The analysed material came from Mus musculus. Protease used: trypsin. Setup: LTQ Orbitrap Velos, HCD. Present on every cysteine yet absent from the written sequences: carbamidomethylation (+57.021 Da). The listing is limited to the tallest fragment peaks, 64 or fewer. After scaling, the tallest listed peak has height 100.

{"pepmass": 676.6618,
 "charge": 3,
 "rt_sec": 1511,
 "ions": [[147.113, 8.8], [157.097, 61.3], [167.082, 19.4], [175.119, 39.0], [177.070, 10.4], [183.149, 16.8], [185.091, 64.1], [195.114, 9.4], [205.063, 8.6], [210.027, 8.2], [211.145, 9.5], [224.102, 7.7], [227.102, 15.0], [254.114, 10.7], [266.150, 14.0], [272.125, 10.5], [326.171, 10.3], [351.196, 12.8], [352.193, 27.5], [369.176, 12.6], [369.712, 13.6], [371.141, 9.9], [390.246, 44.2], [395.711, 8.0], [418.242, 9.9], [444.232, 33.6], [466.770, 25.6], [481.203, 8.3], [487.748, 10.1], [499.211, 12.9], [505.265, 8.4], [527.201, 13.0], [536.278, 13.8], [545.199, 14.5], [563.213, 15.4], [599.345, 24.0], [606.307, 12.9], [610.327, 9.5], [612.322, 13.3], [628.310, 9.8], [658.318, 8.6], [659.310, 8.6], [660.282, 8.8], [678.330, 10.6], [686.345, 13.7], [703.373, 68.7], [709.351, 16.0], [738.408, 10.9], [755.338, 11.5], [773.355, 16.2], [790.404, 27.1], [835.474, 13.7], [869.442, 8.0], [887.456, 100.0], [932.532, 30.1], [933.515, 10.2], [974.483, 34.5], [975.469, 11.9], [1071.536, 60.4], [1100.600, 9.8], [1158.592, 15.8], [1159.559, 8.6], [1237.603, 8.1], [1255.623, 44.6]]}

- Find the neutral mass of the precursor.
  That works out to 2026.964 Da: (m/z − 1.00728) × 3.

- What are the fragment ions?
  y1	175.119
y3	390.246
y4	505.265
y5	606.307
y6	703.373
y6^2	352.193
y7	790.404
y7^2	395.711
y8	887.456
y8^2	444.232
y9	974.483
y9^2	487.748
y10	1071.536
y10^2	536.278
y11	1158.592
y12	1255.623
y12^2	628.310
b2	205.063
b6	563.213
b7	660.282
b8	773.355
y6-NH3	686.345
y8-H2O	869.442
y12-H2O	1237.603
b4-H2O	371.141
b6-CH4SO	499.211
b6-H2O	545.199
b8-CH4SO	709.351
b8-H2O	755.338
a2	177.070
int(PS-CO)	157.097
int(PS-H2O)	167.082
int(PI-CO)	183.149
int(PS)	185.091
int(PI)	211.145
int(PSS-H2O)	254.114
int(PSS)	272.125
int(PSPS)	369.176

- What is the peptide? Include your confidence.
  M[+15.9949]GPSSSPIPSPSPSPTDSKR (confident, 99%)

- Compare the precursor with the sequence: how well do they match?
  The theoretical value, m/z 676.6616, yields a relative error of +0.3 ppm.

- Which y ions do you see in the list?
  y1, y3, y4, y5, y6, y7, y8, y9, y10, y11 and y12.

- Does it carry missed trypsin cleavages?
  1 altogether: after K19.